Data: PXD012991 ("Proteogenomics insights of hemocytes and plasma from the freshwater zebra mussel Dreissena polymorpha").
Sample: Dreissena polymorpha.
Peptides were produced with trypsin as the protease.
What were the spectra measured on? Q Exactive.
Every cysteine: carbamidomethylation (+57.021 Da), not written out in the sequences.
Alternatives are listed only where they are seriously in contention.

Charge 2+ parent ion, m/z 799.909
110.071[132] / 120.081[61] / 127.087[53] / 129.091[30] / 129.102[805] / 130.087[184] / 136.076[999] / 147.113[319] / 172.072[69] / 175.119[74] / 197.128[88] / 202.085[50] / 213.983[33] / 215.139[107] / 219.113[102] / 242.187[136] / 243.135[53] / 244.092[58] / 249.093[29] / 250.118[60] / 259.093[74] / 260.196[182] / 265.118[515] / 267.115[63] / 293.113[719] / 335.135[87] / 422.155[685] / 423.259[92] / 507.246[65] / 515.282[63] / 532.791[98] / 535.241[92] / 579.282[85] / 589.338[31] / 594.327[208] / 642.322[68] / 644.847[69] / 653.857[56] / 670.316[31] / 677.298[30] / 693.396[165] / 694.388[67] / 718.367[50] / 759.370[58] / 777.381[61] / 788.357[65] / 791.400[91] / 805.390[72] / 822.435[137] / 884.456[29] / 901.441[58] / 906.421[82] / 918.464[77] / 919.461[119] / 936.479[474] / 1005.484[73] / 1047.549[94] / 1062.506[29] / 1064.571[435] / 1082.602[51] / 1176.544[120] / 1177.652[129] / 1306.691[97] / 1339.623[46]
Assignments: 147.113 [y1 +K], 260.196 [y2 +I], 423.259 [y3 +Y], 594.327 [y5 +GN], 693.396 [y6 +V], 822.435 [y7 +E], 936.479 [y8 +N], 1064.571 [y9 +K], 532.791 [y9(2+)], 1177.652 [y10 +I], 589.338 [y10(2+)], 1306.691 [y11 +E], 653.857 [y11(2+)], 718.367 [y12(2+) +E], 293.113 [b2 +YE], 422.155 [b3 +E], 535.241 [b4 +I], 777.381 [b6 +KN], 906.421 [b7 +E], 1005.484 [b8 +V], 1062.506 [b9 +G], 1176.544 [b10 +N], 1339.623 [b11 +Y], 670.316 [b11(2+)], 129.102 [y1-18], 130.087 [y1-17], 242.187 [y2-18], 918.464 [y8-18], 919.461 [y8-17], 1047.549 [y9-17], 644.847 [y11-18(2+)], 759.370 [b6-18], 265.118 [a2], 507.246 [a4], 791.400 [parent-17(2+)], 172.072 [int(GN)], 215.139 [int(EI-28)], 243.135 [int(EI)], 244.092 [int(NE)], 259.093 [int(EE)], 335.135 [int(GNY)], 136.076 [imm(Y)]
Leading candidate: YEEIKNEVGNYIK 0.99
Formula: C72H111N17O24
Explained intensity: 86%
Backbone bonds with an ion: 12 of 12
Measured neutral mass: 1597.803 Da
Order not fixed by the main ion series: none